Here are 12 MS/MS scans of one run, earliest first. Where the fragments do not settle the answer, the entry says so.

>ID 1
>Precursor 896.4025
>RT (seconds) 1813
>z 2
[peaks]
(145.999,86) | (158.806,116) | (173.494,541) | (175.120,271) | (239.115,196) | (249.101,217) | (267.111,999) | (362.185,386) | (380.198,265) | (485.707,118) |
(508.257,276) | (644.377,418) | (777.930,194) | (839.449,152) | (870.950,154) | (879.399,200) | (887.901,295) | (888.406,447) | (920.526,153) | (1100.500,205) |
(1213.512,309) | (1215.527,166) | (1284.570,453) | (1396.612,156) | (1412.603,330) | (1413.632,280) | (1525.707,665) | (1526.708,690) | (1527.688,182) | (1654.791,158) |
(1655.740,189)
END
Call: HELQANC(cm)YEEVKDR
P(correct): 90%
Peak labels:
175.120 → y1
239.115 → a2
249.101 → b2-H2O
267.111 → b2
362.185 → b3-H2O
380.198 → b3
508.257 → b4
887.901 → p-NH3(2+)
888.406 → p-NH3(2+) 13C
1213.512 → y9
1284.570 → y10
1412.603 → y11
1525.707 → y12
1526.708 → y12 13C

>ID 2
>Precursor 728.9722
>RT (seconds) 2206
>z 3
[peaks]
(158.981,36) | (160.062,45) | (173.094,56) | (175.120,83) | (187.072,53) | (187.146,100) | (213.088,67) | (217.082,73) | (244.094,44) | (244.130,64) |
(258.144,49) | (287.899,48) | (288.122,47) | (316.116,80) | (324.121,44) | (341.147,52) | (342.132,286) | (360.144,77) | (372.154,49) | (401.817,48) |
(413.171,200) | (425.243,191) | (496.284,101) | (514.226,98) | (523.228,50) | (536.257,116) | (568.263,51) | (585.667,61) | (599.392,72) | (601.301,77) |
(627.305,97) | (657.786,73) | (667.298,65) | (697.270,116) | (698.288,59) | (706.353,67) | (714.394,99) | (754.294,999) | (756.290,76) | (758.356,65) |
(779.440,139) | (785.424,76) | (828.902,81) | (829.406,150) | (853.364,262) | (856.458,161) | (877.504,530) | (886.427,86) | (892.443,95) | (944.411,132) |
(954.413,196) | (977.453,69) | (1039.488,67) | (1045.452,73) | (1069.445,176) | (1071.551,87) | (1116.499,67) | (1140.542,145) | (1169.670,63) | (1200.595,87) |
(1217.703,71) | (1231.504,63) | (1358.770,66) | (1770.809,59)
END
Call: AGNEKEEGETADTVGC(cm)C(cm)SLR
P(correct): 99%
Peak labels:
175.120 → y1
288.122 → internal-GET
316.116 → internal-EEG
372.154 → b4
514.226 → b10-H2O(2+)
523.228 → b10(2+)
536.257 → y4
657.786 → b13-H2O(2+)
697.270 → y5
754.294 → y6
853.364 → y7
944.411 → b9
954.413 → y8
1045.452 → b10
1069.445 → y9
1116.499 → b11
1231.504 → b12

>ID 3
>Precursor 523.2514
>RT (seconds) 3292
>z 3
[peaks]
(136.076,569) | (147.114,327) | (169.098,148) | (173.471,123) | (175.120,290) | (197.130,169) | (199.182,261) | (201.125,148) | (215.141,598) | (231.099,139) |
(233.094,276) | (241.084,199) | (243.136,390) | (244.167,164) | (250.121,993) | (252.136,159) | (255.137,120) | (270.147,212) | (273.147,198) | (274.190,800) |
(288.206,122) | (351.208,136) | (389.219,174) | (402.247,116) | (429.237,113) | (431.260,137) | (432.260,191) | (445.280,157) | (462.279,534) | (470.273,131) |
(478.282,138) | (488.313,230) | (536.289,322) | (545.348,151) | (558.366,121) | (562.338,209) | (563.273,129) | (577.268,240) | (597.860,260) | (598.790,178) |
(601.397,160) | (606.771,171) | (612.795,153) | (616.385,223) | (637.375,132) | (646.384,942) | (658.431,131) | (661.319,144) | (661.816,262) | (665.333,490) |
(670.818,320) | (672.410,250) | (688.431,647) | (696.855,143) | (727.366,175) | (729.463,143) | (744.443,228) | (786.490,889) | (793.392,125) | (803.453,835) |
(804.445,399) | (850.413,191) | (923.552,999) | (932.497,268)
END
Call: C(cm)KDVLTGQEFDVR
P(correct): 90%
Peak labels:
175.120 → y1
274.190 → y2
389.219 → y3
536.289 → y4
665.333 → y5
793.392 → y6
850.413 → y7

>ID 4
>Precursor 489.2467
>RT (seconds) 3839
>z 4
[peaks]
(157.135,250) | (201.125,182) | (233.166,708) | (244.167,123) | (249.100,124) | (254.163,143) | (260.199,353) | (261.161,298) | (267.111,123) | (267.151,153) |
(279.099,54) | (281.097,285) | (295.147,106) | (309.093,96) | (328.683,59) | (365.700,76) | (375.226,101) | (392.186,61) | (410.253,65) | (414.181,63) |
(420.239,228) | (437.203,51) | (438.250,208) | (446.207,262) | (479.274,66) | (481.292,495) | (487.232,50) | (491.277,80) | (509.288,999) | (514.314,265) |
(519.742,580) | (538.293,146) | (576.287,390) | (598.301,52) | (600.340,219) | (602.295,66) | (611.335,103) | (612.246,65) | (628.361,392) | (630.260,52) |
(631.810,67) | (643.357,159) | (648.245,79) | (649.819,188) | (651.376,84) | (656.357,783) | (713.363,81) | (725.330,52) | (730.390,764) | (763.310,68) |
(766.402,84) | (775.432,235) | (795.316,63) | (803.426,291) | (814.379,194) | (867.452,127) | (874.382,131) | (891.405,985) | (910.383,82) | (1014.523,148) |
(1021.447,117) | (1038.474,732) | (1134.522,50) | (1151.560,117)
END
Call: RPPSAFFLFC(cm)SENRPK
P(correct): 99%
Peak labels:
233.166 → internal-FL-CO
244.167 → y2
254.163 → b2
261.161 → internal-FL
267.151 → internal-FF-CO
281.097 → internal-FC(cm)-CO
295.147 → internal-FF
309.093 → internal-FC(cm)
328.683 → b6(2+)
365.700 → y6(2+)
410.253 → a4
420.239 → b4-H2O
437.203 → y7-H2O(2+)
438.250 → b4
446.207 → y7(2+)
481.292 → a5
487.232 → internal-SENR
491.277 → b5-H2O
509.288 → b5
514.314 → y4
519.742 → y8(2+)
576.287 → y9(2+)
628.361 → a6
643.357 → y5
649.819 → y10(2+)
656.357 → b6
713.363 → y6-NH3
730.390 → y6
775.432 → a7
803.426 → b7
874.382 → y7-NH3
891.405 → y7
1021.447 → y8-NH3
1038.474 → y8
1151.560 → y9

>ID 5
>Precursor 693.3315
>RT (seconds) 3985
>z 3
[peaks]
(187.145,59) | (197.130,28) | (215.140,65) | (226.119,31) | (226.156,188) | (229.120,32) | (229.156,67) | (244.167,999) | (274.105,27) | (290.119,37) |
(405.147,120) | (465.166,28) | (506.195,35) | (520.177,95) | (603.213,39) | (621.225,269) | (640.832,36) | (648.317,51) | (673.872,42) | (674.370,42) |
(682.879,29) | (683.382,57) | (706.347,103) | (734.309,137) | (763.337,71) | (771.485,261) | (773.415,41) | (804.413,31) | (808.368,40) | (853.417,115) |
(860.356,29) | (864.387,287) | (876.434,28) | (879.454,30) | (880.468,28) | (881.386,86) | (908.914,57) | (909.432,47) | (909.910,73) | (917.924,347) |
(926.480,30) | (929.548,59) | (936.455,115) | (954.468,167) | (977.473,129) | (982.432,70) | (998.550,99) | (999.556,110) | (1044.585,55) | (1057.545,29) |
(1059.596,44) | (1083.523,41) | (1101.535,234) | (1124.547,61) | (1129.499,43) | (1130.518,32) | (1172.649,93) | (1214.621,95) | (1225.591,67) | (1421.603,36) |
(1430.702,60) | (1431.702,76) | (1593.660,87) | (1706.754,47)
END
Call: KIGDEYFTFITDC(cm)KDPK
P(correct): 99%
Peak labels:
187.145 → internal-IT-CO
197.130 → internal-IT-H2O
215.140 → internal-IT
226.156 → y2-H2O
244.167 → y2
290.119 → internal-C(cm)K
405.147 → internal-DC(cm)K
465.166 → internal-GDEY
506.195 → internal-TDC(cm)K
520.177 → internal-DC(cm)KD
706.347 → b6
763.337 → y6
853.417 → b7
864.387 → y7
908.914 → b15-H2O(2+)
909.910 → y15-H2O(2+)
917.924 → b15(2+)
936.455 → b8-H2O
954.468 → b8
977.473 → y8
1083.523 → b9-H2O
1101.535 → b9
1124.547 → y9
1214.621 → b10
1225.591 → y10
1430.702 → b12
1431.702 → b12 13C

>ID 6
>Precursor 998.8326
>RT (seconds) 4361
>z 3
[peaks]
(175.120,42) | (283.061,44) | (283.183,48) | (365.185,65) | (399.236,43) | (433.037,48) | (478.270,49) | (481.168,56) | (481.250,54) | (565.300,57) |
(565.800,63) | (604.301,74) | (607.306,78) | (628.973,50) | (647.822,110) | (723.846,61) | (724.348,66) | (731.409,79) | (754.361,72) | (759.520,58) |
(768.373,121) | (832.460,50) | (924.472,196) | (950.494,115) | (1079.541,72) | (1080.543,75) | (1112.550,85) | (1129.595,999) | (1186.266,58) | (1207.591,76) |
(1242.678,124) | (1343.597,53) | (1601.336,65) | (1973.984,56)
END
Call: EPVGLEEPVEQSSTAAQLPEATSQELVR
P(correct): 90%
Peak labels:
175.120 → y1
365.185 → b4-H2O
478.270 → b5-H2O
565.300 → y10(2+)
565.800 → y10(2+) 13C
607.306 → b6-H2O
731.409 → y6
754.361 → b7
832.460 → y7
950.494 → b9
1079.541 → b10
1080.543 → b10 13C
1129.595 → y10
1207.591 → b11
1242.678 → y11

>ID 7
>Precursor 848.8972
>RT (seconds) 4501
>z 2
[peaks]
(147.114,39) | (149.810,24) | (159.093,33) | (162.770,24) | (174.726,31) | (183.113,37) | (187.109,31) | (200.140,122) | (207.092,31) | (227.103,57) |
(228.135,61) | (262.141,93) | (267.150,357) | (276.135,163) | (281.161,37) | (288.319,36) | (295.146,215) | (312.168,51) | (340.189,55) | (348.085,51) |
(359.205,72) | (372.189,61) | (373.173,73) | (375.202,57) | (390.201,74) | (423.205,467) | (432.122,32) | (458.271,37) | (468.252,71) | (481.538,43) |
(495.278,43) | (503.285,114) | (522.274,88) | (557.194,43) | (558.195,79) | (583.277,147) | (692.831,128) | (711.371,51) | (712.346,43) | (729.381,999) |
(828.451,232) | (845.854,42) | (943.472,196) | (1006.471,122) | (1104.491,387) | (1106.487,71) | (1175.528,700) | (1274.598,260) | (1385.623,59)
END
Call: FFQVAC(cm)DVPELQDK
P(correct): 99%
Peak labels:
147.114 → y1
200.140 → internal-QV-CO
227.103 → internal-PE
228.135 → internal-QV
262.141 → y2
267.150 → a2
276.135 → internal-FQ
295.146 → b2
340.189 → internal-PEL
348.085 → internal-AC(cm)D
372.189 → y3-H2O
373.173 → y3-NH3
375.202 → internal-FQV
390.201 → y3
423.205 → b3
503.285 → y4
522.274 → b4
583.277 → internal-PELQD
692.831 → y12-H2O(2+)
711.371 → y6-H2O
729.381 → y6
828.451 → y7
943.472 → y8
1104.491 → y9
1175.528 → y10
1274.598 → y11
1385.623 → y12-NH3

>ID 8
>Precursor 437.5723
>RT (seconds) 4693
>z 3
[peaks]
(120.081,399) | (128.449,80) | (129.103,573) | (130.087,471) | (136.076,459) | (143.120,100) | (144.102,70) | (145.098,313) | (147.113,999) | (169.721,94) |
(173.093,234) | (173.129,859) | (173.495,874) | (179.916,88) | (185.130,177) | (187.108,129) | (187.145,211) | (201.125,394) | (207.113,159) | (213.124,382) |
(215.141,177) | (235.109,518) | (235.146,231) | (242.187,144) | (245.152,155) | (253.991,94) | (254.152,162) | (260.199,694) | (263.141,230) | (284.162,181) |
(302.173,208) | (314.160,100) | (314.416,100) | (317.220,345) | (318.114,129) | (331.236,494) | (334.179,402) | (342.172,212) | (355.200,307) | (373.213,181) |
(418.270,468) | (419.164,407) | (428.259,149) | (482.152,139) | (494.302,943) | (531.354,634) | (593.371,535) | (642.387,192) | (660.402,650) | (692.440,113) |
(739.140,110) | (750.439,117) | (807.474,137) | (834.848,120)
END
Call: TVTAMDVVYALK
P(correct): 99%
Peak labels:
129.103 → y1-H2O
130.087 → y1-NH3
136.076 → imm Y
145.098 → internal-TA-CO
147.113 → y1
173.093 → internal-TA
173.129 → a2
185.130 → internal-AL
201.125 → b2
207.113 → internal-YA-CO
235.109 → internal-YA
235.146 → internal-VY-CO
242.187 → y2-H2O
260.199 → y2
263.141 → internal-VY
284.162 → b3-H2O
302.173 → b3
318.114 → internal-AMD
331.236 → y3
334.179 → internal-VYA
355.200 → b4-H2O
373.213 → b4
419.164 → internal-TAMD
494.302 → y4
593.371 → y5
692.440 → y6
807.474 → y7

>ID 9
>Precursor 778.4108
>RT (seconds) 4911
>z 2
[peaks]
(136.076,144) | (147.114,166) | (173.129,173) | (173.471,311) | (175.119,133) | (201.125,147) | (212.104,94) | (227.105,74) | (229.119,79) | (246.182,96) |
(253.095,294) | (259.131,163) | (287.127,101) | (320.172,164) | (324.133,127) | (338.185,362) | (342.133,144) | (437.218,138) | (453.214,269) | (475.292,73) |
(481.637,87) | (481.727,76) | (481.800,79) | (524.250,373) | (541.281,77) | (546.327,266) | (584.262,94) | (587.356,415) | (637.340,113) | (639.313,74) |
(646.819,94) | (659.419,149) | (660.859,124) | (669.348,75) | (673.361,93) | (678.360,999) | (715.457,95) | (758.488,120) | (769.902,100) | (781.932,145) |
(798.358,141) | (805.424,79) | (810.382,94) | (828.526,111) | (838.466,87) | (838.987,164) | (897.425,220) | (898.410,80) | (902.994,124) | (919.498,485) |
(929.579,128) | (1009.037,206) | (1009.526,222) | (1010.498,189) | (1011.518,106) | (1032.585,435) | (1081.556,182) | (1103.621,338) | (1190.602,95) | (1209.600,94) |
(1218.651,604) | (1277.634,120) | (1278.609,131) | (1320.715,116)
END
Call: SLHDALC(cm)VLAQTVK
P(correct): 99%
Peak labels:
147.114 → y1
173.129 → a2
201.125 → b2
246.182 → y2
253.095 → internal-HD
320.172 → b3-H2O
324.133 → internal-HDA
338.185 → b3
437.218 → internal-LHDA
453.214 → b4
475.292 → y4
524.250 → b5
541.281 → b10(2+)
546.327 → y5
637.340 → b6
646.819 → b12-H2O(2+)
659.419 → y6
669.348 → y12-H2O(2+)
678.360 → y12(2+)
758.488 → y7
769.902 → p-NH3(2+)
798.358 → b7
897.425 → b8
919.498 → y8
1010.498 → b9
1032.585 → y9
1081.556 → b10
1103.621 → y10
1209.600 → b11
1218.651 → y11

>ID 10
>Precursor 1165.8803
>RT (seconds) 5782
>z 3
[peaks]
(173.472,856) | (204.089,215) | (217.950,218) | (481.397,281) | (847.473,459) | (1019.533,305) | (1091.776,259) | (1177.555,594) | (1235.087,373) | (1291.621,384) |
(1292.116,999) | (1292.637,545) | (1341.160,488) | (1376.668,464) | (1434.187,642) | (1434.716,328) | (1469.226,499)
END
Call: AEGSDVANAVLDGADC(cm)IMLSGETAKGDYPLEAVR
P(correct): 60%
Alternatives: other [40%]
Peak labels:
847.473 → y7
1019.533 → y9
1177.555 → y22(2+)
1235.087 → y23(2+)
1291.621 → y24(2+)
1292.116 → y24(2+) 13C
1341.160 → y25(2+)
1376.668 → y26(2+)
1469.226 → y28(2+)

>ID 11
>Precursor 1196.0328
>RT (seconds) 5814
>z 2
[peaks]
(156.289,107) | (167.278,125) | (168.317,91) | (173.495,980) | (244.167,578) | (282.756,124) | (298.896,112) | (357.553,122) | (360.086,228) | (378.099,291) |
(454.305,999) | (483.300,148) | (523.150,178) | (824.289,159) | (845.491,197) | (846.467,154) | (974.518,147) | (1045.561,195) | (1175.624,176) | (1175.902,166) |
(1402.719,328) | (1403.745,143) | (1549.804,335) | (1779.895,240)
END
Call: C(cm)DTYATEFDLEAEEYVPLPK
P(correct): 90%
Peak labels:
244.167 → y2
360.086 → b3-H2O
378.099 → b3
454.305 → y4
523.150 → b4-H2O
824.289 → b7-H2O
845.491 → y7
974.518 → y8
1045.561 → y9
1402.719 → y12
1549.804 → y13
1779.895 → y15

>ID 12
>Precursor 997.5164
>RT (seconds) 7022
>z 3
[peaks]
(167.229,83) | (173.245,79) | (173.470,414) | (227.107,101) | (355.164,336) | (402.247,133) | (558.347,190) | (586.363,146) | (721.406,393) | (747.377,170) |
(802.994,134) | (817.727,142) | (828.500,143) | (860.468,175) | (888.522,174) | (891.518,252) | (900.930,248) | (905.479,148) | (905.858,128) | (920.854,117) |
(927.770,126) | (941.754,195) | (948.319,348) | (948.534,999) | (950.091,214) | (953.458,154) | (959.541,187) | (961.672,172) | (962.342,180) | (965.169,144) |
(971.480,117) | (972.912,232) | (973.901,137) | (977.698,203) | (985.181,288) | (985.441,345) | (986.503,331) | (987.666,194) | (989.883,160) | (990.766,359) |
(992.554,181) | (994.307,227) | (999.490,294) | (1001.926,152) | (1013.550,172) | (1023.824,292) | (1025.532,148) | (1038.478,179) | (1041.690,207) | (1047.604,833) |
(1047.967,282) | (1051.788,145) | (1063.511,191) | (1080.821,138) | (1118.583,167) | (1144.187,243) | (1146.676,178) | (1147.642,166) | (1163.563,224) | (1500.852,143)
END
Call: LMEPIYLVEIQC(cm)PEQVVGGIYGVLNR
P(correct): 90%
Peak labels:
355.164 → internal-PEQ
402.247 → y3
558.347 → y5
586.363 → internal-PIYLV
721.406 → y6
747.377 → b6
860.468 → b7
891.518 → y8
948.534 → y9
959.541 → b8
1047.604 → y10
1146.676 → y11
1500.852 → y14

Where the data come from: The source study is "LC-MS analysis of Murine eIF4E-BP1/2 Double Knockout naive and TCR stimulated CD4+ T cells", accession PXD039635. organism=Mus musculus. Sorted naive CD4+ T cells lysed in RIPA, run into a stacking gel band, reduced, alkylated, trypsin digested; nanoLC (C18, 3 h gradient) on Orbitrap Fusion, HCD. Conditions of this sample: material: CD4+ T cells. The digestion used trypsin. The mass spectrometer was Orbitrap Fusion.